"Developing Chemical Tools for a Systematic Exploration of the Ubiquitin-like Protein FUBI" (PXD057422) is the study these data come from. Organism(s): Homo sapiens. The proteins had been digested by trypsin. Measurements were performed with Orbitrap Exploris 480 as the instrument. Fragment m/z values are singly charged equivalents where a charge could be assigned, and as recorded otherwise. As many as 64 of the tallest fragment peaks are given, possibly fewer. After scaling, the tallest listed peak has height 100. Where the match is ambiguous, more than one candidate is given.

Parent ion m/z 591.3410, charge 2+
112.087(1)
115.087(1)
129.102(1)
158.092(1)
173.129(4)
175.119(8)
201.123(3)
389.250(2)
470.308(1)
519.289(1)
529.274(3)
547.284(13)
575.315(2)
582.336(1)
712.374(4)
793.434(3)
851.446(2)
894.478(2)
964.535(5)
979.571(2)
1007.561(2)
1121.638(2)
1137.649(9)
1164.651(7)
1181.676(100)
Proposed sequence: TVIRHGETLR
Match confidence: secure, 99%
Mods: none | Theoretical neutral mass: 1180.6677 Da | Error: -0.2 ppm | Share of listed intensity explained: 79% | Bonds covered: 6 of 9 | Residues the ladder does not order: T1-V2, I3-R4, G6-E7
Assignments: 1181.676 = precursor+, 175.119 = y1+, 964.535 = y8-NH3+, 173.129 = a2+, 712.374 = y6+, 793.434 = b7+, 201.123 = b2+, 894.478 = b8+, 979.571 = a9+, 851.446 = y7-NH3+, 1007.561 = b9+, 389.250 = y3+, 575.315 = y5+, 470.308 = b4+, 582.336 = precursor-H2O++, 158.092 = y1-NH3+, 112.087 = imm(R-NH3)